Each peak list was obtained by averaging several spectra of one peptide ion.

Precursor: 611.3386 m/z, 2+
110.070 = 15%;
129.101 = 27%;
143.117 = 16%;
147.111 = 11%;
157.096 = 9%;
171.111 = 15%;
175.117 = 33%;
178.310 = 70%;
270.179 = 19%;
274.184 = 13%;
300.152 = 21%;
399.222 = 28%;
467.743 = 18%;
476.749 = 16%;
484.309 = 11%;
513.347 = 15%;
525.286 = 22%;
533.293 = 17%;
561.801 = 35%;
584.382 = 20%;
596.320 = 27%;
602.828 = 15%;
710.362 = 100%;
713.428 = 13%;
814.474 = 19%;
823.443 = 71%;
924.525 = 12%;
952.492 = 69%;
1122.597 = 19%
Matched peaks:
m/z 175.117: y1 +R
m/z 274.184: y2 +V
m/z 525.286: y4 +NH
m/z 596.320: y5 +A
m/z 710.362: y6 +N
m/z 823.443: y7 +I
m/z 952.492: y8 +E
m/z 476.749: y8++
m/z 533.293: y9++ +L
m/z 1122.597: y10 +G
m/z 561.801: y10++
m/z 157.096: b2 +VG
m/z 270.179: b3 +L
m/z 399.222: b4 +E
m/z 467.743: y8-H2O++
m/z 129.101: a2
m/z 602.828: p-NH3++
m/z 143.117: internal-GL-CO
m/z 171.111: internal-GL
m/z 300.152: internal-GLE
m/z 110.070: imm(H)
Top candidate: VGLEINANHVR [confident, 99%]
Mods: none; Theoretical neutral mass: 1220.6626 Da; Backbone bonds with an ion: 9 of 10; From protein: 1,4-dihydroxy-2-naphthoyl-CoA hydrolase (menI, P77781)

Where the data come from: Organism(s): Escherichia coli. The fragmentation method was HCD.